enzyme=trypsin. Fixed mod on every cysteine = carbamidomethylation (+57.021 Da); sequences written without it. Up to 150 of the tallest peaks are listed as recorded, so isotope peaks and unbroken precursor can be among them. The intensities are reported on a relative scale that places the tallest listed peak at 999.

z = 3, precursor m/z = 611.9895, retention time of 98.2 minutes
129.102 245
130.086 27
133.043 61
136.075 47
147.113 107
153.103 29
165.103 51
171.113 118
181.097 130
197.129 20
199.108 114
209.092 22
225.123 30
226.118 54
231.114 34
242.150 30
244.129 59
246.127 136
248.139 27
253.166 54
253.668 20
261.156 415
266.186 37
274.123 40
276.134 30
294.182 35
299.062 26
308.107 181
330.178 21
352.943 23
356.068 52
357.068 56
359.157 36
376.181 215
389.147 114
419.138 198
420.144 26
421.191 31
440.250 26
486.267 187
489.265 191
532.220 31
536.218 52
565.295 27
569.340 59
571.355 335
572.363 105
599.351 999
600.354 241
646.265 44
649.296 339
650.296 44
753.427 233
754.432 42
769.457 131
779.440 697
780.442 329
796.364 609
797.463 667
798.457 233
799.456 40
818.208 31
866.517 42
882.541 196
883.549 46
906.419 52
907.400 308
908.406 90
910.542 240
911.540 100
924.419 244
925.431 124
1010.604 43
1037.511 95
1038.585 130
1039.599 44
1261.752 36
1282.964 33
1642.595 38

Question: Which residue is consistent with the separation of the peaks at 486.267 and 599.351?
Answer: The residue mass of leucine or isoleucine (L/I) is 113.084, which matches the gap of 113.084.

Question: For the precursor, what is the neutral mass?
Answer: 1832.947 Da, i.e. (m/z − 1.00728) × 3.

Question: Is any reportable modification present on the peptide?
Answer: No, none.

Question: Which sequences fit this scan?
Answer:
1. IRESLPTIQFCIDNK, secure

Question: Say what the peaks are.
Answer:
129.102 y1-H2O
130.086 y1-NH3
133.043 imm(C(cam))
147.113 y1
171.113 int(PT-CO)
181.097 int(PT-H2O)
199.108 int(PT)
242.150 int(IQ)
244.129 y2-NH3
246.127 int(CI-CO)
248.139 int(QF-CO)
253.166 b2-NH3
261.156 y2
274.123 int(CI)
276.134 int(QF)
308.107 int(FC)
359.157 y3-NH3
376.181 y3
389.147 int(CID)
421.191 int(FCI)
440.250 int(PTIQ)
486.267 b4
489.265 y4
536.218 int(FCID)
571.355 a5
572.363 a5 M+1
599.351 b5
600.354 b5 M+1
649.296 y5
650.296 y5 M+1
779.440 b7-H2O
780.442 b7-H2O M+1
796.364 y6
882.541 a8
883.549 a8 M+1
906.419 y7-H2O
907.400 y7-NH3
908.406 y7-NH3 M+1
910.542 b8
911.540 b8 M+1
924.419 y7
1010.604 a9
1037.511 y8
1038.585 b9

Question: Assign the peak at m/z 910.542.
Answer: At m/z 910.542 the ion is b8, which denotes the first 8 residues (IRESLPTI), charge 1+.

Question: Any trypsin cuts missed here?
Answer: Yes, 1; the enzyme did not cut after R2.